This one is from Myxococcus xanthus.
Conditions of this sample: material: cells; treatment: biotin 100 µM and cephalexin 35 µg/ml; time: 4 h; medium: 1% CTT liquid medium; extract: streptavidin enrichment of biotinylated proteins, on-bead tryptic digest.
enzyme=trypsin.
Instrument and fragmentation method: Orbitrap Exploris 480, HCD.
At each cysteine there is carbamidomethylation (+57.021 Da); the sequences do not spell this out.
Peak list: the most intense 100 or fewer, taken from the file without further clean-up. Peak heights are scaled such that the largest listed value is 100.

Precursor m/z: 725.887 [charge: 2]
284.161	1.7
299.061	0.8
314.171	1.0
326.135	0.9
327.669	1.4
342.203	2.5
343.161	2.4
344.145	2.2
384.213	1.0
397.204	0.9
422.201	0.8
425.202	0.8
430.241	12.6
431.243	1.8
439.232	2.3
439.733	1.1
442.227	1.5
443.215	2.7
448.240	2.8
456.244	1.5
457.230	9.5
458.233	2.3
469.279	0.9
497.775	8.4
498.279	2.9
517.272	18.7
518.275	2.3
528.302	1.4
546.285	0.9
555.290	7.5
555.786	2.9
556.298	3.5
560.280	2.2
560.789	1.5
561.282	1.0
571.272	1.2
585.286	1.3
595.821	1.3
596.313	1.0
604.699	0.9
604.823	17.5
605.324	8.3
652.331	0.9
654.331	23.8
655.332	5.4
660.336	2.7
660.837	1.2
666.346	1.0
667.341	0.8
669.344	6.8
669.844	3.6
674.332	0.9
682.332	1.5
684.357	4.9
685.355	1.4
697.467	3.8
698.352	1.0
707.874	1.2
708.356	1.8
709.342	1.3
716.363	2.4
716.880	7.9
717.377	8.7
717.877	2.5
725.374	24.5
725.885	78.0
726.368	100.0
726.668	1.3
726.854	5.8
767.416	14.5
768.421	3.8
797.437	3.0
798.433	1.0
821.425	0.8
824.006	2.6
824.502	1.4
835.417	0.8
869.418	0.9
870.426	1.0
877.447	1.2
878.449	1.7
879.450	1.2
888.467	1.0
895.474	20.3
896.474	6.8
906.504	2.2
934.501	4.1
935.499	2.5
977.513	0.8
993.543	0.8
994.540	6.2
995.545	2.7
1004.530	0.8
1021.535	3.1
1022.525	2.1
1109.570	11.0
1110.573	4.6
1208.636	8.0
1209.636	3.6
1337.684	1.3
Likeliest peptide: IEVDVQLHSPSAR [high]
Elemental formula: C62H103N19O21 | Intensity explained: 67% | Backbone bonds with an ion: 9 of 12 | Source protein: Uncharacterized protein (MXAN_6198, Q1CZ44) | Residues: 155-167 | Taxon: Myxococcus xanthus | Residues the ladder does not order: P10-R13
Fragment matches: 725.885 [prec²⁺] | 654.331 [y6] | 895.474 [y8] | 517.272 [y5] | 604.823 [y11²⁺] | 767.416 [y7] | 430.241 [y4] | 1109.570 [y10] | 457.230 [b4] | 717.377 [prec-NH3²⁺] | 497.775 [y9²⁺] | 605.324 [y11²⁺ iso1] | 1208.636 [y11] | 716.880 [prec-H2O²⁺] | 555.290 [y10²⁺] | 896.474 [y8 iso1] | 669.344 [y12²⁺] | 994.540 [y9] | 655.332 [y6 iso1] | 684.357 [b6] | 1110.573 [y10 iso1] | 934.501 [b8] | 768.421 [y7 iso1] | 1209.636 [y11 iso1] | 669.844 [y12²⁺ iso1] | 1021.535 [b9] | 797.437 [b7] | 498.279 [y9²⁺ iso1] | 448.240 [y8²⁺] | 995.545 [y9 iso1] | 443.215 [internal EVDV] | 660.336 [y12-H2O²⁺] | 935.499 [b8 iso1] | 717.877 [prec-NH3²⁺ iso1] | 342.203 [b3] | 343.161 [internal DVQ] | 518.275 [y5 iso1] | 458.233 [b4 iso1] | 439.232 [y8-H2O²⁺] | 344.145 [internal EVD] | 906.504 [a8] | 431.243 [y4 iso1] | 878.449 [y8-NH3] | 456.244 [internal DVQL] | 442.227 [internal VDVQ] | 685.355 [b6 iso1] | 327.669 [y6²⁺] | 595.821 [y11-H2O²⁺] | 1337.684 [y12] | 660.837 [y12-H2O²⁺ iso1] | 879.450 [y8-NH3 iso1] | 439.733 [y8-H2O²⁺ iso1] | 666.346 [b6-H2O] | 384.213 [y7²⁺] | 596.313 [y11-NH3²⁺] | 314.171 [internal VDV] | 326.135 [internal EVD-H2O] | 546.285 [y10-H2O²⁺] | 977.513 [y9-NH3] | 993.543 [a9]